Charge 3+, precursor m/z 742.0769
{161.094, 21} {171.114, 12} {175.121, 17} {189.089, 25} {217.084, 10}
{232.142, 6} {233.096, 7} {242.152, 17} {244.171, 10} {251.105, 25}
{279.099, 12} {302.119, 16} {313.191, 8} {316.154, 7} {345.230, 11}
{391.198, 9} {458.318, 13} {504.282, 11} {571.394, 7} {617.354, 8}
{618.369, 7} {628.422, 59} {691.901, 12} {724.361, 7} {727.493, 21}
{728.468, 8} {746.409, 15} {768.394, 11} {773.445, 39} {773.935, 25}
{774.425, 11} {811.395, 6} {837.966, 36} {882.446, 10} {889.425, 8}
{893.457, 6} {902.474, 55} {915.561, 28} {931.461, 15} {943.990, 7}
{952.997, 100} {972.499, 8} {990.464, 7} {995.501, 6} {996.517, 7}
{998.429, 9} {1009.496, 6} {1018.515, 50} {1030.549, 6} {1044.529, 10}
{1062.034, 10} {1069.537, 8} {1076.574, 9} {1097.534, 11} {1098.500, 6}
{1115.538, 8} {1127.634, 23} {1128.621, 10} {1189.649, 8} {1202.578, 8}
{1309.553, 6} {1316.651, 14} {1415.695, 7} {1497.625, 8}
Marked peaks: {"y1+": 175.121, "y7+": 768.394, "y8+": 931.461, "y9+": 1044.529, "y10+": 1115.538, "y11+": 1202.578, "y12+": 1316.651, "y13+": 1415.695, "b2+": 171.114, "b3+": 242.152, "y10-H2O+": 1097.534}
Best match: GLALAVAGGVVNSALYNVDAGHR
P(correct): 85%
PTMs: none
Precursor mass error: +14.8 ppm
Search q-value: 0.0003
Source protein: Prohibitin 1 (PHB1, P35232)
Observed mass: 2223.209 Da
Cleavage: one end was not made by the enzyme

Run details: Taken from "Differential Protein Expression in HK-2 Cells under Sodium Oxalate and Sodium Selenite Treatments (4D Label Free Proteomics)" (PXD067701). The sample analysed here came from Homo sapiens. Sample details: strain: HK-2; material: cells. Protein cleavage by trypsin. MS instrument: Q Exactive | fragmentation: HCD.